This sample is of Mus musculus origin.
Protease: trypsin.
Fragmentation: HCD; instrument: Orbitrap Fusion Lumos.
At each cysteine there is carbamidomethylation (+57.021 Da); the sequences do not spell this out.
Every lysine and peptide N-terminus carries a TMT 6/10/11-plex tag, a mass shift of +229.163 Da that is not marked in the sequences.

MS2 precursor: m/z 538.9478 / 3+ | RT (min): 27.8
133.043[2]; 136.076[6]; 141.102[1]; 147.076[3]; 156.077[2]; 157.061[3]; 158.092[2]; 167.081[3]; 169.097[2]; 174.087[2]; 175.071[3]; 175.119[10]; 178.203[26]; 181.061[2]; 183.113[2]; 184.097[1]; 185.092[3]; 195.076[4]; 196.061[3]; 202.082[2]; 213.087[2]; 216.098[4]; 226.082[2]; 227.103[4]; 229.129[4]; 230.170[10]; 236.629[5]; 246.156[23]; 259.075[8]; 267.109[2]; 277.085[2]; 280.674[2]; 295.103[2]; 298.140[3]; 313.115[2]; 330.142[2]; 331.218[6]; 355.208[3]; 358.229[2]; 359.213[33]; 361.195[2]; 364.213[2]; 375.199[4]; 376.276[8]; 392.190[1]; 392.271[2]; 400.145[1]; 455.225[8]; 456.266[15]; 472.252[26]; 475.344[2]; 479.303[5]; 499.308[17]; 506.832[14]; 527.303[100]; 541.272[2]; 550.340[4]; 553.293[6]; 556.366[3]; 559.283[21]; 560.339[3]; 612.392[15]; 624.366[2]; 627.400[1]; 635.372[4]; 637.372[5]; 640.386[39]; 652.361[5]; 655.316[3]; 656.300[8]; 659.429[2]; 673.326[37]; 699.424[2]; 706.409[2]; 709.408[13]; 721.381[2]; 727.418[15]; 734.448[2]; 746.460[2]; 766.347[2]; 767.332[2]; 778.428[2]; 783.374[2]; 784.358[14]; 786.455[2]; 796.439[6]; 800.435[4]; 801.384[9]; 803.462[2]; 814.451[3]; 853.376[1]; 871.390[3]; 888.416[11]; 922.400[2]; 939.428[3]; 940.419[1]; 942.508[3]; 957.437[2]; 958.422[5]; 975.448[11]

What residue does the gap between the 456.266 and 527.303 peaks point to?
Gap 71.037: alanine (A), residue mass 71.037.

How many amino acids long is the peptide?
Its length is 13 residues.

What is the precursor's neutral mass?
The neutral mass is 1613.822 Da, from (m/z − 1.00728) × 3.

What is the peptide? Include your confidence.
#1 EPAISSQNSPEAR	99%

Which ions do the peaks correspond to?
[(175.119, "y(1)"), (246.156, "y(2)"), (375.199, "y(3)"), (472.252, "y(4)"), (236.629, "y(4)^2"), (559.283, "y(5)"), (673.326, "y(6)"), (801.384, "y(7)"), (888.416, "y(8)"), (975.448, "y(9)"), (359.213, "b(1)"), (456.266, "b(2)"), (527.303, "b(3)"), (640.386, "b(4)"), (727.418, "b(5)"), (814.451, "b(6)"), (942.508, "b(7)"), (158.092, "y(1)-NH3"), (229.129, "y(2)-NH3"), (455.225, "y(4)-NH3"), (541.272, "y(5)-H2O"), (655.316, "y(6)-H2O"), (656.300, "y(6)-NH3"), (783.374, "y(7)-H2O"), (784.358, "y(7)-NH3"), (392.190, "y(7)-H2O^2"), (871.390, "y(8)-NH3"), (957.437, "y(9)-H2O"), (958.422, "y(9)-NH3"), (709.408, "b(5)-H2O"), (796.439, "b(6)-H2O"), (331.218, "a(1)"), (499.308, "a(3)"), (612.392, "a(4)"), (699.424, "a(5)"), (786.455, "a(6)"), (141.102, "int. PA-CO"), (147.076, "int. SS-CO"), (157.061, "int. SS-H2O"), (167.081, "int. SP-H2O"), (169.097, "int. PA"), (174.087, "int. NS-CO"), (175.071, "int. SS"), (185.092, "int. SP"), (202.082, "int. NS"), (216.098, "int. SQ"), (227.103, "int. PE"), (298.140, "int. PEA"), (330.142, "int. SQN"), (230.170, "tag ion")]

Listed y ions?
y1, y2, y3, y4, y5, y6, y7, y8 and y9.

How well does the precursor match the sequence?
Since the calculated m/z is 538.9477, the error works out to +0.2 ppm.

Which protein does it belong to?
Transcription elongation factor A protein 1 (Tcea1, P10711), residues 92 to 104.